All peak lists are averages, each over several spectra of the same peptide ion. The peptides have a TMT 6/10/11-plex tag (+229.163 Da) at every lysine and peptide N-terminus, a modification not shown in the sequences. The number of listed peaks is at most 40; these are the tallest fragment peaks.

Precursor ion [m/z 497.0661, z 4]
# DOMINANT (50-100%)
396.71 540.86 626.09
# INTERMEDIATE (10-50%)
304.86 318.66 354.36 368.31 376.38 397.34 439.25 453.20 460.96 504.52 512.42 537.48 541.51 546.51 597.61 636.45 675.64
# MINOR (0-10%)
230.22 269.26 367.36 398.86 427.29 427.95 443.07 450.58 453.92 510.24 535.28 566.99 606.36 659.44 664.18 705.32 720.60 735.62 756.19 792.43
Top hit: HLGVVGLGGLGHLAVK
Reliability: confident, 99%
PTMs: only the fixed ones; Molecular formula: C86[13C]8H159N23[15N]2O21; Intensity explained: 69%; Backbone bonds with an ion: 12 of 15
Peak annotations:
626.09	y11^2+
540.86	y9^2+
396.71	b6^2+
512.42	y8^2+
597.61	y10^2+
636.45	b4
368.31	b5^2+
537.48	b3
675.64	y12^2+
376.38	y1
546.51	y3
367.36	b1
664.18	b12^2+
269.26	b3^2+
756.19	b14^2+
659.44	y4
735.62	b5
720.60	b13^2+
566.99	b10^2+

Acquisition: Sample from Zea mays. The fragments were produced by CID. Fragment masses are of low resolution, good to about 0.5 m/z.